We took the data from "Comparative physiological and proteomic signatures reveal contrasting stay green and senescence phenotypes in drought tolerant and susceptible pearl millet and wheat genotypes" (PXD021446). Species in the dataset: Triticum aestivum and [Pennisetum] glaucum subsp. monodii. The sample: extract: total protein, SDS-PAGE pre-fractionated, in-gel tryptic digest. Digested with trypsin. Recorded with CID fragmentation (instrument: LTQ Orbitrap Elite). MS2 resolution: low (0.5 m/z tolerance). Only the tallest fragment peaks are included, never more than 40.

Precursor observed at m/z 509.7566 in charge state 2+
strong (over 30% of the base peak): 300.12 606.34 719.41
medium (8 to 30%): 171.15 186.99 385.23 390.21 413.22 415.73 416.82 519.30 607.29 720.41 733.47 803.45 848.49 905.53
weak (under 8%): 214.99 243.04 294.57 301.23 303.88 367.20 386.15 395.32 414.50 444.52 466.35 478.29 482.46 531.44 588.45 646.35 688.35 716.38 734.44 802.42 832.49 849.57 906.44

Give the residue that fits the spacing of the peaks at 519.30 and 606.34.
The difference is 87.04, which corresponds to serine (S), residue mass 87.03.

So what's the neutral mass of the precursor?
It comes to 1017.499 Da, via (m/z − 1.00728) × 2.

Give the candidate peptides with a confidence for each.
#1 LGEISENEK - 99%

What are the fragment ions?
mz,ion
390.21,y_3
519.30,y_4
606.34,y_5
303.88,y_5^2
719.41,y_6
848.49,y_7
905.53,y_8
171.15,b_2
300.12,b_3
413.22,b_4
588.45,y_5-H2O
415.73,y_7-H2O^2
395.32,b_4-H2O
607.29,y_5 iso1
720.41,y_6 iso1
849.57,y_7 iso1
906.44,y_8 iso1

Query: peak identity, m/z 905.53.
You are looking at y_8 at m/z 905.53, which corresponds to the last 8 residues (GEISENEK), charge 1+.

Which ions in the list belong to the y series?
y3, y4, y5, y6, y7 and y8.

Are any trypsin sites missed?
No missed sites.

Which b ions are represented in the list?
b2, b3 and b4.